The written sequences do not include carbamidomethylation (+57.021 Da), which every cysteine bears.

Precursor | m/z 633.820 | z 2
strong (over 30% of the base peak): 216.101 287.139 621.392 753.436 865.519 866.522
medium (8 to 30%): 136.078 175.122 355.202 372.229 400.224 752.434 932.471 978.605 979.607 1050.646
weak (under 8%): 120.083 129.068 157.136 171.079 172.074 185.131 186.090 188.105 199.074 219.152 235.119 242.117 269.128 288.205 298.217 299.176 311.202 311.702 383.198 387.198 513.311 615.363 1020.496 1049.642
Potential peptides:
* FVTNDEMAALR (90%)
Modifications: none | Elemental formula: C54H87N15O18S | Calculated monoisotopic mass: 1265.6074 Da | Intensity explained: 5% | Protein: ATP-dependent helicase/deoxyribonuclease subunit B (addB, A0AAW8RCI4) | Residues: 1117-1127 | Taxon: Carnobacterium divergens | Measured neutral mass: 1265.625 Da
Annotated peaks:
- 120.083: immonium F
- 175.122: y1
- 219.152: a2
- 288.205: y2
- 1020.496: y9

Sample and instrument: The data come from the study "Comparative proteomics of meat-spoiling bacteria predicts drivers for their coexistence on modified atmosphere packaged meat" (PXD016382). Conditions of this sample: material: bacterial cells; medium: meat simulation medium; time: exponential growth phase. The digesting enzyme was trypsin. Spectra from Q Exactive HF-X, fragmentation method HCD.